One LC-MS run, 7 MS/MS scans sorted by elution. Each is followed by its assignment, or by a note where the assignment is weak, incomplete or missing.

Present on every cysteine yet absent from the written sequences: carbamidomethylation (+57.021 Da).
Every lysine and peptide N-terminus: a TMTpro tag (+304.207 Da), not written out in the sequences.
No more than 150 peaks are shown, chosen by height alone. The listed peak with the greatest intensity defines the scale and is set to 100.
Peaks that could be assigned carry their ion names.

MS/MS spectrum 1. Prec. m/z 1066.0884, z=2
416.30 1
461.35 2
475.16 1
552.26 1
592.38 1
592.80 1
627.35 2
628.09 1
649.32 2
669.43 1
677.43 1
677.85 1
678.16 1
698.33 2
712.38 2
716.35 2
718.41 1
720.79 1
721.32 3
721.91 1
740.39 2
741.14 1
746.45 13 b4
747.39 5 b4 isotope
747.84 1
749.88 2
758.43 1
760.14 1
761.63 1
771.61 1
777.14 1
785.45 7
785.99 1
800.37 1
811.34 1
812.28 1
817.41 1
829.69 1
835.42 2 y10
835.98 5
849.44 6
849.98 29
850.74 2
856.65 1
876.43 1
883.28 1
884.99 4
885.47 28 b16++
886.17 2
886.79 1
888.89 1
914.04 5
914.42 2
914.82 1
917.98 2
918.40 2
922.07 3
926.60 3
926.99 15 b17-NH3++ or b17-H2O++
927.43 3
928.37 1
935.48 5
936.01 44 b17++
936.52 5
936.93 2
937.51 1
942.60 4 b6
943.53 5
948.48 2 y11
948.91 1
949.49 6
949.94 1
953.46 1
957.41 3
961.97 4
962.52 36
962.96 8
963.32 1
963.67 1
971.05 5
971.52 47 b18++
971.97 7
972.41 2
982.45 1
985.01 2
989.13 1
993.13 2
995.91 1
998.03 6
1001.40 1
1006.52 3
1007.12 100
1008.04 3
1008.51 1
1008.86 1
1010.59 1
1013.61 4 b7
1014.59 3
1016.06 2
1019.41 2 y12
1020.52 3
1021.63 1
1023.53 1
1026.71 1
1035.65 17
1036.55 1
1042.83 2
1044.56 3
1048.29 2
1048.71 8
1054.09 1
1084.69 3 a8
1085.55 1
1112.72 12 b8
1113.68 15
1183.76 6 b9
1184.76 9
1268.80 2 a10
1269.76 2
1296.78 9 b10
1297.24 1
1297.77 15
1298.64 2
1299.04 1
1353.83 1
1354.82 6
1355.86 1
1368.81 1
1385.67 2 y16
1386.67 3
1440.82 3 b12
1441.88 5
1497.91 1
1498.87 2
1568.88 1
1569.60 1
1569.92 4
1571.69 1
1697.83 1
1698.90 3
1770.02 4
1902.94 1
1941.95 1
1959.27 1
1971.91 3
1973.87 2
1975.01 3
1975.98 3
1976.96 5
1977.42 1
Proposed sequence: RVGEPVAVALGSGAEATAAT
Chance of being right: 0.99

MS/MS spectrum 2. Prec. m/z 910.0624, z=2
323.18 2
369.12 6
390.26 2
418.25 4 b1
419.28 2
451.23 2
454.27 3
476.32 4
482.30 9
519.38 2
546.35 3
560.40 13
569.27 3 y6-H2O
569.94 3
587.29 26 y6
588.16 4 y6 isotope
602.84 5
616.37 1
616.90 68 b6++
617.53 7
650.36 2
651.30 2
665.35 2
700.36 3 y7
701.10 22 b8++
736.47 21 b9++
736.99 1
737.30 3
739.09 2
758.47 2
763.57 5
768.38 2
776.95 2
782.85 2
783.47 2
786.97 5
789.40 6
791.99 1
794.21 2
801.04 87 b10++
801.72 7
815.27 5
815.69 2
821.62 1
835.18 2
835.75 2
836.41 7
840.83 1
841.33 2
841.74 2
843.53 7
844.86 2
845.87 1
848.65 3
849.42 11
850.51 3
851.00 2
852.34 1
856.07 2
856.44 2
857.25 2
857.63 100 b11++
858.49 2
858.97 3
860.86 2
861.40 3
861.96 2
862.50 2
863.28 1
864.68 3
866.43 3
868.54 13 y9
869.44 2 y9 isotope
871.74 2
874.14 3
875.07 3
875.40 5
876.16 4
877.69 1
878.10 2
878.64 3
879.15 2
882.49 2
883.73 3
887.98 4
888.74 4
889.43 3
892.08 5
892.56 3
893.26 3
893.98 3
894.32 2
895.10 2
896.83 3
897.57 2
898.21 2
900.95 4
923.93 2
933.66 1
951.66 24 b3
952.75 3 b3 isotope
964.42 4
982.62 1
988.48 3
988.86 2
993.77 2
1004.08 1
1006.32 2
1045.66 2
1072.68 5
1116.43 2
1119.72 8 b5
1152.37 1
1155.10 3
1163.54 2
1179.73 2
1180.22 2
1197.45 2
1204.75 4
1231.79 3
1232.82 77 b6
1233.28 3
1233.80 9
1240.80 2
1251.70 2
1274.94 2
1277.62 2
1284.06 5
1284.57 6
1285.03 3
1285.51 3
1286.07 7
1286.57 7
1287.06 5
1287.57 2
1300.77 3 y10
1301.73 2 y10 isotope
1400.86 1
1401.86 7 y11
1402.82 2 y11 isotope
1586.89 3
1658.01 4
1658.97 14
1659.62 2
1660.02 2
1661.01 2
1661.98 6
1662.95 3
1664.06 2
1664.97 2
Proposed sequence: LTKPAIPAAELS
Chance of being right: 0.99

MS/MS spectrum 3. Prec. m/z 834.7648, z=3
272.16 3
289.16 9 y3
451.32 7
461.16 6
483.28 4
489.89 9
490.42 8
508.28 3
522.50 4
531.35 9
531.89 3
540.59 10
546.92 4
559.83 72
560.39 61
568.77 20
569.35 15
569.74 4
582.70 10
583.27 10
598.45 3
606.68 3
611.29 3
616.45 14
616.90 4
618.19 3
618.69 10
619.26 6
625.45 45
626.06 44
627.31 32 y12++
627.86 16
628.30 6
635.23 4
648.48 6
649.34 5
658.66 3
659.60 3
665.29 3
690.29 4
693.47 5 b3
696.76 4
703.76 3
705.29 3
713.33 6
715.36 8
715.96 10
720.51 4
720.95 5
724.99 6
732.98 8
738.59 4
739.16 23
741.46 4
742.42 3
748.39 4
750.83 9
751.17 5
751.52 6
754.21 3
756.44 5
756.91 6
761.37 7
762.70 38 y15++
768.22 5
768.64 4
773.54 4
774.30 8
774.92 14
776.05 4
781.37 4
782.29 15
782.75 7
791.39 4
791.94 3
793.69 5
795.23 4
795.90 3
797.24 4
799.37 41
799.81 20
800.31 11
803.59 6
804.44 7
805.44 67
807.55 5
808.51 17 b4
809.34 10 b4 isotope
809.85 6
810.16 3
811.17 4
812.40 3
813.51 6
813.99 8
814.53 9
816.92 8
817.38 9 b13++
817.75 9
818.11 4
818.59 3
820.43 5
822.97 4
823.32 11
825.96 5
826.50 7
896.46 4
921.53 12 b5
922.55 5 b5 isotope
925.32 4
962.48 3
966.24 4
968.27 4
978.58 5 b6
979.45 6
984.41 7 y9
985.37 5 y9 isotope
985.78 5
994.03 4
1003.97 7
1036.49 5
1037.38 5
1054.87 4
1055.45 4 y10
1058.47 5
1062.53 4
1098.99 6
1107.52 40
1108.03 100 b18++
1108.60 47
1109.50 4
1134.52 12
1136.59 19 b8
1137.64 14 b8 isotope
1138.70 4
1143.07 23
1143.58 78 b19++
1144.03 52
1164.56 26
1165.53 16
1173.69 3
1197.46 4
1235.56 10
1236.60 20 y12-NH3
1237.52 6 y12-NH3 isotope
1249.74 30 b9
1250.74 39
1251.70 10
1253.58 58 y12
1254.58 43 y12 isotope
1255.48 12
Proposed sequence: QFLDIGTGLPTADNTHEVAQA
Chance of being right: 0.99

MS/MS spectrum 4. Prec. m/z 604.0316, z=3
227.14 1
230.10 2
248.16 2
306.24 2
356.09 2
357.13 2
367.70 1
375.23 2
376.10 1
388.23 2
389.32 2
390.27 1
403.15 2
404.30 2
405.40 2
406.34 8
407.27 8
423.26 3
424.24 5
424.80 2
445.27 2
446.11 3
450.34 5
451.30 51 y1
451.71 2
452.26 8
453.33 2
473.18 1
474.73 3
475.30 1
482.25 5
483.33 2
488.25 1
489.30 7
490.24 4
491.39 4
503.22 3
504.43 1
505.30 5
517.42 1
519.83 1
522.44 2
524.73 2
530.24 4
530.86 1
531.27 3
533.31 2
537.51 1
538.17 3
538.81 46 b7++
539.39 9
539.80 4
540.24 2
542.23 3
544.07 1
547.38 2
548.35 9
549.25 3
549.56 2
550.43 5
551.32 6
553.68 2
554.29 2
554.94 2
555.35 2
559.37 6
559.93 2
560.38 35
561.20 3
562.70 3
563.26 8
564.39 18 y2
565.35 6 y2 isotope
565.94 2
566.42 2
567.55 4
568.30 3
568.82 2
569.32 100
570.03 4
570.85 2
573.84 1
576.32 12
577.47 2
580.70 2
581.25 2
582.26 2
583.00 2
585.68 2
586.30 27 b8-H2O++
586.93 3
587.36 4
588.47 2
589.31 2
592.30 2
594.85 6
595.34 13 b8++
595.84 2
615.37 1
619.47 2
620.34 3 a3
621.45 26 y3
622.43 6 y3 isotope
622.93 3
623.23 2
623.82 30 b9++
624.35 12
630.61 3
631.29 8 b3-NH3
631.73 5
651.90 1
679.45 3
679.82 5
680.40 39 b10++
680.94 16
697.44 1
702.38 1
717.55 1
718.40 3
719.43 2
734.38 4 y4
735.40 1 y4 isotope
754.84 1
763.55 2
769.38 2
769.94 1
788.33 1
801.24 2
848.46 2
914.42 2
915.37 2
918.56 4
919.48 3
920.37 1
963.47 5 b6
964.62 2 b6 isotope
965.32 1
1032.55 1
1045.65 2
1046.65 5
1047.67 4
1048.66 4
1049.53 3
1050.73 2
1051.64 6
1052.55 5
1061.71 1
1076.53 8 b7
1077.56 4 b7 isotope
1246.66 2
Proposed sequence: VN(deam)ETVDIIGIK
Chance of being right: 0.80
Alternative assignments: anything else (prob. 0.20)

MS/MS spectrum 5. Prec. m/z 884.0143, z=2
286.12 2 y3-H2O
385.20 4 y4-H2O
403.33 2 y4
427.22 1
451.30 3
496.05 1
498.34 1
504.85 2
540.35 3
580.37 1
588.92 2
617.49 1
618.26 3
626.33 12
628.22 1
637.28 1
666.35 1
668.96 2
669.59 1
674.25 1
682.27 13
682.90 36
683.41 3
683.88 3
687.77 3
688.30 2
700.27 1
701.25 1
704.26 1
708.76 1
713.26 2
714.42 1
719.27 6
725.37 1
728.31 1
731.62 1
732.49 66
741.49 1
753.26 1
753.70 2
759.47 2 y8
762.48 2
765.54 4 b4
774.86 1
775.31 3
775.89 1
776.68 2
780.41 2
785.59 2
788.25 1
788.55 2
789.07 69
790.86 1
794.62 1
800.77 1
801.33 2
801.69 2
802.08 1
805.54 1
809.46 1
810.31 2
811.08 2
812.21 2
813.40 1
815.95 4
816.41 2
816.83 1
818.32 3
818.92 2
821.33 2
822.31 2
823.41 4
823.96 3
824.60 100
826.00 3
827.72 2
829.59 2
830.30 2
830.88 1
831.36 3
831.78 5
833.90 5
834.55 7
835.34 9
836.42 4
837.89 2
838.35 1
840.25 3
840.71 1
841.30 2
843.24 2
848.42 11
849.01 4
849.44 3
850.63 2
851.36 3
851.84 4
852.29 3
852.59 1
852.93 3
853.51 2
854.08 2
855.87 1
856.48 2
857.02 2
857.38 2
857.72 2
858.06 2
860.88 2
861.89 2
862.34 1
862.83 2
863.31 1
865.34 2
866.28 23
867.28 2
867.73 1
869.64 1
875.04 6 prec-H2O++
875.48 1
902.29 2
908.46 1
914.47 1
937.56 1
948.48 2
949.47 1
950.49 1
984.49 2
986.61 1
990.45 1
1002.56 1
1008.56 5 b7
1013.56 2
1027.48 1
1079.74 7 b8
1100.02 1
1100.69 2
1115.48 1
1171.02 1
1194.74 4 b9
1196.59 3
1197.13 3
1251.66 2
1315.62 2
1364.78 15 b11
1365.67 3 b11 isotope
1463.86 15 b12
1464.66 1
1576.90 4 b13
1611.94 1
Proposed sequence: LFTVATAADGIVLAT
Chance of being right: 0.90

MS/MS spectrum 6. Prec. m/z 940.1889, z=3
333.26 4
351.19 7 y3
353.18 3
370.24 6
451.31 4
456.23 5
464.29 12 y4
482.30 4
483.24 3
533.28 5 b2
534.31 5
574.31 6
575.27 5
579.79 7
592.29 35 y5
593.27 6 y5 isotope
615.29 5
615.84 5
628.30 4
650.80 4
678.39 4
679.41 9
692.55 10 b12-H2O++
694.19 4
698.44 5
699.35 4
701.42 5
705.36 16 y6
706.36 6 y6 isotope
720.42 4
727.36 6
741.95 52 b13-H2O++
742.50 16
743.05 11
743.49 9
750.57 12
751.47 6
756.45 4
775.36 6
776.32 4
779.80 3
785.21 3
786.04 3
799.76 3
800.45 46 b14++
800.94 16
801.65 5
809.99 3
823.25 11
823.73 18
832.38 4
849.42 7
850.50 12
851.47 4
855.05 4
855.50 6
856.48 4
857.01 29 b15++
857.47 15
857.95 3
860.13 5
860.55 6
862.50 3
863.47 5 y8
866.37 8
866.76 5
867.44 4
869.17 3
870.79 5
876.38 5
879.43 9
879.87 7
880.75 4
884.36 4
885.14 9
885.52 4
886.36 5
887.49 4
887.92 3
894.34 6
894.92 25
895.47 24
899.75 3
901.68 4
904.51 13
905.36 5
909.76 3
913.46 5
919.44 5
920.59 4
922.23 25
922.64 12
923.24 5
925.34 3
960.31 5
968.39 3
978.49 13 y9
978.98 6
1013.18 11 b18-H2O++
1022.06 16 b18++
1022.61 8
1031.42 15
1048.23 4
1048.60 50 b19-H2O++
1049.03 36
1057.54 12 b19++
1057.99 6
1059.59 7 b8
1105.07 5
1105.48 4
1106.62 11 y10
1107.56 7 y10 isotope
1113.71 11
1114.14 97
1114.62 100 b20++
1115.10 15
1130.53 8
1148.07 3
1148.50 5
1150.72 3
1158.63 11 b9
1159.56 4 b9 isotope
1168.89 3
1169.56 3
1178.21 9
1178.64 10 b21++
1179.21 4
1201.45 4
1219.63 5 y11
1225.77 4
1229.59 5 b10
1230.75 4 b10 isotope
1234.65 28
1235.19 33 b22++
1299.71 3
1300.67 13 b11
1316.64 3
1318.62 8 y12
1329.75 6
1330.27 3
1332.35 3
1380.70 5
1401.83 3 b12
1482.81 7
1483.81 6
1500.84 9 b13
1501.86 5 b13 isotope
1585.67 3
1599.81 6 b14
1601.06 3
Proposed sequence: VEVAGDAIVAATVVLQDSAIQLQGF
Chance of being right: 0.90

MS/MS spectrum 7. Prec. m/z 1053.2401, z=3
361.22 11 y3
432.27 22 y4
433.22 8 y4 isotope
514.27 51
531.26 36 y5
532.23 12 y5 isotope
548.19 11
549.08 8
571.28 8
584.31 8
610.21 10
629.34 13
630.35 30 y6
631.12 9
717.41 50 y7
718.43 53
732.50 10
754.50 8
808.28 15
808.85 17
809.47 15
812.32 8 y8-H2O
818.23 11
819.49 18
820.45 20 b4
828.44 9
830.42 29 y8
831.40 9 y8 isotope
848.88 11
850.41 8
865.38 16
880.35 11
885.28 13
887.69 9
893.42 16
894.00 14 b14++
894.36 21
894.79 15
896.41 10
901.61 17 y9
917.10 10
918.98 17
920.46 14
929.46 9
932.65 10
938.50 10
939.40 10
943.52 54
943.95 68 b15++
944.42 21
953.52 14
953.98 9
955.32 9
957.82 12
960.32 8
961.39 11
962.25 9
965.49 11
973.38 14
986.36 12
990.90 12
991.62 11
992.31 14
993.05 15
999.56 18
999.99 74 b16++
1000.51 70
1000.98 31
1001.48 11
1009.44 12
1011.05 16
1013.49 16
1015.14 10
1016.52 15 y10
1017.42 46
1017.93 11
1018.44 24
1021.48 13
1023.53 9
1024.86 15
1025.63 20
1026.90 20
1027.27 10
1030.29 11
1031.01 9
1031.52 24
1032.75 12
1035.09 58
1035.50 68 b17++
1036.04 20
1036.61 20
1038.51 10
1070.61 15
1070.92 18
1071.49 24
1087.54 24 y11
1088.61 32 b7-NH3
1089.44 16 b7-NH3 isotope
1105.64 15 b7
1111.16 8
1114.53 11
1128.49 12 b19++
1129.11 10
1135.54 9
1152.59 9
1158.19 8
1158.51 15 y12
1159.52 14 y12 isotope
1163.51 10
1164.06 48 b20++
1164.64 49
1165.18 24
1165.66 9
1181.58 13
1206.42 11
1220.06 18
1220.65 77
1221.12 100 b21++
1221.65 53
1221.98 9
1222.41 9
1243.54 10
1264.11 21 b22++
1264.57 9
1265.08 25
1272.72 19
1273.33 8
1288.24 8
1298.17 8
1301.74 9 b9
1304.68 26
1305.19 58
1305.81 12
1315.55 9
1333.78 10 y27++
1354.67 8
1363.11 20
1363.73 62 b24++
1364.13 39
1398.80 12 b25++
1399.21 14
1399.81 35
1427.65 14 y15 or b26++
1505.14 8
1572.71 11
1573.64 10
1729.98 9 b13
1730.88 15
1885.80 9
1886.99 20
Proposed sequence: WQ(deam)LSPTSPVEDALGVIAADAISVVAGER at M+1
Chance of being right: 0.90

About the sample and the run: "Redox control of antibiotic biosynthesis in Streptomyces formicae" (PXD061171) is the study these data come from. Biological source: Streptomyces formicae. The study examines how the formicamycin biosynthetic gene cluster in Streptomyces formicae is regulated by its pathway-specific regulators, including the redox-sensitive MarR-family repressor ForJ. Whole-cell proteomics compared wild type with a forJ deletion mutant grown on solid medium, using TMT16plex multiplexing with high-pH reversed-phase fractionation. Sample conditions: material: whole-cell biomass; medium: SFM agar; time: 5 days growth. Proteins were cut into peptides with trypsin. How were the spectra acquired? On Orbitrap Eclipse, using CID. Low-resolution MS/MS; allow 0.5 m/z on fragment masses.